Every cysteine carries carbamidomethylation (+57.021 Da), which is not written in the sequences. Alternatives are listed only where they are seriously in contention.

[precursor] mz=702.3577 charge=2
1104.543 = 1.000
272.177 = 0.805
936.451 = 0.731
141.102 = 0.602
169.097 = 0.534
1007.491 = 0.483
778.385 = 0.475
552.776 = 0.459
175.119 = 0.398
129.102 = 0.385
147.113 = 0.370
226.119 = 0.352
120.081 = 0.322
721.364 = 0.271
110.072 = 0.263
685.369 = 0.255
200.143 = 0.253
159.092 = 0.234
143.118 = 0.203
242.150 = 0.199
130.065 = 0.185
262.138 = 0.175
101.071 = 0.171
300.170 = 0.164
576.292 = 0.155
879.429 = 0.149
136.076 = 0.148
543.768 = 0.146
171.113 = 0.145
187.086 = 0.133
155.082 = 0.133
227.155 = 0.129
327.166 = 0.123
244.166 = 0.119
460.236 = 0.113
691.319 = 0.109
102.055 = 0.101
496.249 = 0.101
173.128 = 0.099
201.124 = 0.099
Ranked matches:
1. WLPAGTGPQSFSR, almost certain
Precursor error: +1.1 ppm
Explained intensity: 68%
Bonds covered: 8 of 12
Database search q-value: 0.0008
Measured neutral mass: 1402.701 Da
Residues whose order the peaks leave open: W1-L2, P8-Q9, S10-S12
Peak annotations:
101.071 imm(Q)
120.081 imm(F)
141.102 PA-CO internal
155.082 GP internal
159.092 imm(W)
169.097 PA internal
175.119 y1
226.119 PQ internal
272.177 a2
300.170 b2
327.166 PAGT internal
496.249 y4
543.768 y11-H2O²⁺
552.776 y11²⁺
721.364 y6
778.385 y7
879.429 y8
936.451 y9
1007.491 y10
1104.543 y11

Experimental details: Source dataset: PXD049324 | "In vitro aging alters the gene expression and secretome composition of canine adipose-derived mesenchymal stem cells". Species: Canis lupus familiaris. Sample conditions: strain: adipose-derived mesenchymal stem cells; material: secretome (conditioned culture medium); health: healthy donor; medium: serum-free DMEM low glucose, 48 h; extract: TCA/deoxycholate protein precipitation, trypsin digest. Protease used: trypsin. Which instrument? Q Exactive Plus.